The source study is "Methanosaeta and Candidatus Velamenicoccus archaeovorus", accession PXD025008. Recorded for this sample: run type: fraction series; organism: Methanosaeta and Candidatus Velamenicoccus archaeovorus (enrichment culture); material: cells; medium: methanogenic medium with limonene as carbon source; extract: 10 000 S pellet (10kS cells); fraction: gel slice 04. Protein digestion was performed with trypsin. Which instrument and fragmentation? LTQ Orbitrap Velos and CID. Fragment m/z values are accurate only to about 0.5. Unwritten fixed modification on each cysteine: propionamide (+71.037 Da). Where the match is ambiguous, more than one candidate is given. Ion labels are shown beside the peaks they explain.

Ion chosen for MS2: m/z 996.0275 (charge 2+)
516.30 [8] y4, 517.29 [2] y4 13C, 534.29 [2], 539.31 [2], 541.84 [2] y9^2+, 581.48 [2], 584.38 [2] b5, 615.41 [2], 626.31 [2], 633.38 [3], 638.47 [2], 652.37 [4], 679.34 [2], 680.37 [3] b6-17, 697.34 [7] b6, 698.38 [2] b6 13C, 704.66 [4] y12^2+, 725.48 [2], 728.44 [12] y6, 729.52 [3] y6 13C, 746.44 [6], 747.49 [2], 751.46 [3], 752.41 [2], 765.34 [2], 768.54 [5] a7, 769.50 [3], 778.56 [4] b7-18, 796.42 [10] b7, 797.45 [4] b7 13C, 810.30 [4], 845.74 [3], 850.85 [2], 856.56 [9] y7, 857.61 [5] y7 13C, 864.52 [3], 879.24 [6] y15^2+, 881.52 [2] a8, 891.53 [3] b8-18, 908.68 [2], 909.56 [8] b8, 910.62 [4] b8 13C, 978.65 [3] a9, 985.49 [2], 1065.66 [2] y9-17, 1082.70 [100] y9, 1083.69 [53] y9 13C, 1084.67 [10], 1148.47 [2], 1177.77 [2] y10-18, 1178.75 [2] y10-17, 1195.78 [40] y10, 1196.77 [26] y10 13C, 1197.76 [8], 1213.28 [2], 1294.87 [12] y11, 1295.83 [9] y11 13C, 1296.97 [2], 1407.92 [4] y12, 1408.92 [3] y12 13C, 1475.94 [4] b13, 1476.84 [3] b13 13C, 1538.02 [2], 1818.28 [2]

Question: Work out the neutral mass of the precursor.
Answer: Computed: 1990.040 Da. Method: (m/z − 1.00728) × 2.

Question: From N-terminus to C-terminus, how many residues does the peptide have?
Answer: A total of 17 residues.

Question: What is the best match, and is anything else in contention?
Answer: AYGYELVLPEKPDEIVR
Reliability: 99%
Lower-ranked matches: nothing close

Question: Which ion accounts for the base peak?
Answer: The annotation at m/z 1082.70 is y9, which stands for the last 9 residues (PEKPDEIVR), charge 1+.